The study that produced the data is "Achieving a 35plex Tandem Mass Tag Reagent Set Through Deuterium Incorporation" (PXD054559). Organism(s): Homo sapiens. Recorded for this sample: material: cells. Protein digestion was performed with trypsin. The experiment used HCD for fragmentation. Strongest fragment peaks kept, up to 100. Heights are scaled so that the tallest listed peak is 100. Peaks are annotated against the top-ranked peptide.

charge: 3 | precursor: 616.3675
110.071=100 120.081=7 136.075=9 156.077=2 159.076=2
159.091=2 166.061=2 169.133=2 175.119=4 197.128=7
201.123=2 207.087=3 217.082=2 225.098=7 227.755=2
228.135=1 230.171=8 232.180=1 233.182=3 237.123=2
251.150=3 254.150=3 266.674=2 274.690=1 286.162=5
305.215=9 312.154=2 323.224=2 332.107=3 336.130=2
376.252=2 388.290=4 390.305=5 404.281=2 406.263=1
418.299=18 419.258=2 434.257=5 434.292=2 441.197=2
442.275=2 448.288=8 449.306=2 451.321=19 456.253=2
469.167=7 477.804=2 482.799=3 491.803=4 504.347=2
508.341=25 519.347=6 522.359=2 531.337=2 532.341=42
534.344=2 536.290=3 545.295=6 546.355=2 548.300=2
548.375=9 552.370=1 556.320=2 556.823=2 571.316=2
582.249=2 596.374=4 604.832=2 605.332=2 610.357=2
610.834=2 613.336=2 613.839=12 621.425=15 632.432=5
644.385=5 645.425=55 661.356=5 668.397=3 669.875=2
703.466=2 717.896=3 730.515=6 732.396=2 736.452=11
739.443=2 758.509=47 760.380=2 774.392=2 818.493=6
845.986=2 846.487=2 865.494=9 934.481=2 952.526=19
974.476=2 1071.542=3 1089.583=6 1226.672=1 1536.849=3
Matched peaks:
mz,ion
110.071,imm(H)
207.087,internal HS-H2O
217.082,internal SE
225.098,internal HS
228.135,internal NI
251.150,internal LH
305.215,intact tag
332.107,internal SED
390.305,a1+
418.299,b1+
434.292,y1-NH3+
448.288,b5++
451.321,y1+
469.167,internal HSED
482.799,b6-H2O++
491.803,b6++
504.347,a2+
508.341,y2+
532.341,b2+
536.290,y7-H2O++
545.295,y7++
556.320,b7++
556.823,b7++ 13C
604.832,b8-H2O++
605.332,b8-H2O++ 13C
613.839,b8++
621.425,y3+
645.425,b3+
730.515,a4+
736.452,y4+
758.509,b4+
865.494,y5+
952.526,y6+
1089.583,y7+
1226.672,b8+
Leading candidate: [TMTpro]-INILHSEDLGK[TMTpro] [0.99]
Explained intensity: 71%
Source protein: SUMO-activating enzyme subunit 2 (UBA2, Q9UBT2)
Peptide ends: one end was not made by the enzyme